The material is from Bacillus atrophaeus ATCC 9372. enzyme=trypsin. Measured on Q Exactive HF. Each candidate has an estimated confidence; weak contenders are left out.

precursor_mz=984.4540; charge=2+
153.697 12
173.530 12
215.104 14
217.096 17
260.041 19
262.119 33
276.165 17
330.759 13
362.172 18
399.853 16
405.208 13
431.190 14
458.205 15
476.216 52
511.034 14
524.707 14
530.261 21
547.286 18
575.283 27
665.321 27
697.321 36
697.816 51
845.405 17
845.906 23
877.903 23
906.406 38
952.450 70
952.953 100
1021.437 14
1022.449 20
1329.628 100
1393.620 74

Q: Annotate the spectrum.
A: {"y2 +TR": 276.165, "y3 +E": 405.208, "y8": 906.406, "y9 +D": 1021.437, "y12 +PM[Oxidation]K": 1393.620, "y12²⁺": 697.321, "b2 +VD": 215.104, "b3 +F": 362.172, "b4 +N": 476.216, "b5 +V": 575.283, "b4-H2O": 458.205, "b12-H2O": 1329.628, "b12-H2O²⁺": 665.321, "a5": 547.286, "precursor-CH4SO²⁺": 952.450, "int FN": 262.119, "y12²⁺ isotope": 697.816, "precursor-CH4SO²⁺ isotope": 952.953}

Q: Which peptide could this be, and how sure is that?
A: VDFNVPM[Oxidation]KDGEVTDETR (prob. 99%)